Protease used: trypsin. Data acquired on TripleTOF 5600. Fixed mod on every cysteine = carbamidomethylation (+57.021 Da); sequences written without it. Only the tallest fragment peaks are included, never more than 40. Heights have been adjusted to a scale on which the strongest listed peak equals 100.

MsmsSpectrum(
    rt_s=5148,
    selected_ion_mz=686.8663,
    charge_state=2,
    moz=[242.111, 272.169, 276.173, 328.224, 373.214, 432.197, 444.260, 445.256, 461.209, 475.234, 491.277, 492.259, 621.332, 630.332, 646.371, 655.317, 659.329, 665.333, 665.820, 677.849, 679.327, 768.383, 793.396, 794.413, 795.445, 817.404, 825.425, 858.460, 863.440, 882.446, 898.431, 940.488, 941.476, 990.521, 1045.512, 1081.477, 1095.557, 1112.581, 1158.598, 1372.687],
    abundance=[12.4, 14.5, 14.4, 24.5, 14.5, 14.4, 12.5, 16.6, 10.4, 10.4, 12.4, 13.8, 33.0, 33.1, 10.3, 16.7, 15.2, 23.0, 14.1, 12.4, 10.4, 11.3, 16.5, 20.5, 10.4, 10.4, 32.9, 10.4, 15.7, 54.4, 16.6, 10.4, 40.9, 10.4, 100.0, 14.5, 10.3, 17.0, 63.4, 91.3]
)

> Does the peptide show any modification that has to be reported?
No, none.

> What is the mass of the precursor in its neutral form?
Using (m/z − 1.00728) × 2, the mass is 1371.718 Da.

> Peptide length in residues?
12 residues long.

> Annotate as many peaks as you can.
272.169 y2 +PR, 492.259 y4 +GY, 655.317 y5 +Y, 825.425 y7 +GI, 882.446 y8 +G, 1045.512 y9 +Y, 1158.598 y10 +L, 328.224 b3 +TLL, 491.277 b4 +Y, 475.234 y4-NH3, 677.849 precursor-H2O++

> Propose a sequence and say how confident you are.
{"TLLYGGIYGYPR": 0.99}